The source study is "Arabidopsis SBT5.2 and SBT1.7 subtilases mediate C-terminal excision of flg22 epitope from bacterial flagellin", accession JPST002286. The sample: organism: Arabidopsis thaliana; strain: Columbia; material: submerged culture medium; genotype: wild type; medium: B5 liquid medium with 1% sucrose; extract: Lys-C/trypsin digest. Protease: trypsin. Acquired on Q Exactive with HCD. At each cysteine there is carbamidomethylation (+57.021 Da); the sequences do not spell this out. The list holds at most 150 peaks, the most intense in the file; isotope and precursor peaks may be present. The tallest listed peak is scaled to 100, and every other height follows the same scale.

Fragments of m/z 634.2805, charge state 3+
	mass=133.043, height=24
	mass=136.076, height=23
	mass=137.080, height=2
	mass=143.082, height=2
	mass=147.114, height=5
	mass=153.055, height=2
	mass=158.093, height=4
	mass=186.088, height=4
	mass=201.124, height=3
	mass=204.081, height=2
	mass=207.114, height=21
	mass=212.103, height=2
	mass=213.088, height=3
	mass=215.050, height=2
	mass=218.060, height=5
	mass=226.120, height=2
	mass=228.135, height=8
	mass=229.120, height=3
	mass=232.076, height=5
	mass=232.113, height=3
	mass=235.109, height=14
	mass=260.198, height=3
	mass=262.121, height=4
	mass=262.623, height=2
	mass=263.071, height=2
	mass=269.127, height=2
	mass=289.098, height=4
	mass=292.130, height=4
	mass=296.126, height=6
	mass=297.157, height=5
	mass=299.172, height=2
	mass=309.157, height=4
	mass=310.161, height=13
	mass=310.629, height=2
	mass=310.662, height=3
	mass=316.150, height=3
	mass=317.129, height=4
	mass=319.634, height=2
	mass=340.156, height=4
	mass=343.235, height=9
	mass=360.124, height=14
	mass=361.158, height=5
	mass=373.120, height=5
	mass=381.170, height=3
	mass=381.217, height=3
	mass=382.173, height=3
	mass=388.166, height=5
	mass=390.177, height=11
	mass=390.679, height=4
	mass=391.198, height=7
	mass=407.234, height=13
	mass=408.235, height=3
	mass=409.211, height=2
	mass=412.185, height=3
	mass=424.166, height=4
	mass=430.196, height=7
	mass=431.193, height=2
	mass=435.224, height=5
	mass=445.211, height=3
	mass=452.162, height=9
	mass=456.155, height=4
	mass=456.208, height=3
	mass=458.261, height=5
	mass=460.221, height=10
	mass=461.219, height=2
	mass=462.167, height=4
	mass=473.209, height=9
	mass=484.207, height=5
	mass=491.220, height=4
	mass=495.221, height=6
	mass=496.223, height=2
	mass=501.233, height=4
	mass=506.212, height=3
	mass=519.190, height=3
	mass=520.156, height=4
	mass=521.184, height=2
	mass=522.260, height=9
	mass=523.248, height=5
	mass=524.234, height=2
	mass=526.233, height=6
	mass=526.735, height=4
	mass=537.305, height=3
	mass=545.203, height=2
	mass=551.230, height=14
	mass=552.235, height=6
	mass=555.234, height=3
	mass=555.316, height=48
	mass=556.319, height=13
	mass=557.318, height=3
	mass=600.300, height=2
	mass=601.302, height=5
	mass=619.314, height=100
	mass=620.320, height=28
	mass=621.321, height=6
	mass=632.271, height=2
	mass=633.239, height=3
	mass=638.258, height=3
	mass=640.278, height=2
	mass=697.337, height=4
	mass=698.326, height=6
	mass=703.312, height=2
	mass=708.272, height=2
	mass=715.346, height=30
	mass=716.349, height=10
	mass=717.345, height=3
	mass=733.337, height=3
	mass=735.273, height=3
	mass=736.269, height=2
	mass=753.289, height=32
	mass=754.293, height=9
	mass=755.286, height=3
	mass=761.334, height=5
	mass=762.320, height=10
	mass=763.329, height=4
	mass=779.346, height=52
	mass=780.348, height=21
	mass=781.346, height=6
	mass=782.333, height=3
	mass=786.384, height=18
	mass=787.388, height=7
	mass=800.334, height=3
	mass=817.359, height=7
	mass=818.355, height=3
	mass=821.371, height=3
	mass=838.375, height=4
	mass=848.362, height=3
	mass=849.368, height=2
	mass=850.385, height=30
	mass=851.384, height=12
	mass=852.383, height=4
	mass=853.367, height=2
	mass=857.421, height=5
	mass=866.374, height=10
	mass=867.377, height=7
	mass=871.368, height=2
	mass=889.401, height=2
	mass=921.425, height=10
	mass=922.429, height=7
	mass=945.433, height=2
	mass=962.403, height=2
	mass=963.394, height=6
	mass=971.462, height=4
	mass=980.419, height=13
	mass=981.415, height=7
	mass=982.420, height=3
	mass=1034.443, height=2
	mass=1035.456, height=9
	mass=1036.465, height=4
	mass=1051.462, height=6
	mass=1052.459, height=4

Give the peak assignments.
147.114 y1 +K
260.198 y2 +L
407.234 y3 +M(ox)
522.260 y4 +D
619.314 y5 +P
310.161 y5++
779.346 y6 +C
390.177 y6++
850.385 y7 +A
921.425 y8 +A
1035.456 y9 +N
235.109 b2 +YA
292.130 b3 +G
452.162 b4 +C
551.230 b5 +V
638.258 b6 +S
753.289 b7 +D
866.374 b8 +L
980.419 b9 +N
1051.462 b10 +A
343.235 y3-CH4SO
458.261 y4-CH4SO
555.316 y5-CH4SO
601.302 y5-H2O
715.346 y6-CH4SO
761.334 y6-H2O
762.320 y6-NH3
381.170 y6-H2O++
786.384 y7-CH4SO
857.421 y8-CH4SO
971.462 y9-CH4SO
735.273 b7-H2O
848.362 b8-H2O
962.403 b9-H2O
963.394 b9-NH3
207.114 a2
424.166 a4
838.375 a8
143.082 AA internal
158.093 NA-CO internal
186.088 NA internal
201.124 DL-CO internal
204.081 AC-CO internal
213.088 PD internal
218.060 GC internal
228.135 LN internal
229.120 DL internal
232.076 AC internal
263.071 DM(ox) internal
289.098 AGC internal
299.172 LNA internal
316.150 SDL internal
317.129 GCV internal
360.124 PDM(ox) internal
373.120 CPD internal
388.166 AGCV internal
430.196 SDLN internal
462.167 CVSD internal
473.209 PDM(ox)L internal
520.156 CPDM(ox) internal
133.043 immonium C(cam)
136.076 immonium Y
137.080 immonium Y isotope
310.662 y5++ isotope
390.679 y6++ isotope
408.235 y3 isotope
552.235 b5 isotope
556.319 y5-CH4SO isotope
557.318 y5-CH4SO 2nd isotope
620.320 y5 isotope
621.321 y5 2nd isotope
716.349 y6-CH4SO isotope
754.293 b7 isotope
763.329 y6-NH3 isotope
780.348 y6 isotope
781.346 y6 2nd isotope
787.388 y7-CH4SO isotope
849.368 b8-H2O isotope
851.384 y7 isotope
852.383 y7 2nd isotope
867.377 b8 isotope
922.429 y8 isotope
981.415 b9 isotope
982.420 b9 2nd isotope
1036.465 y9 isotope
1052.459 b10 isotope

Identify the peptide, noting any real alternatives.
YAGCVSDLNAACPDM(ox)LK
Certainty: almost certain
Alternative assignments: n/a

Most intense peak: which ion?
You are looking at y5 at m/z 619.314, which corresponds to the last 5 residues (PDMLK), charge 1+.

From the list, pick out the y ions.
y1, y2, y3, y4, y5, y6, y7, y8 and y9.

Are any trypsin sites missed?
It has none.

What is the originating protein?
Pathogenesis-related protein 5 (At1g75040, P28493, Arabidopsis thaliana), residues 148 to 164 (other genes whose proteins hold it: 1).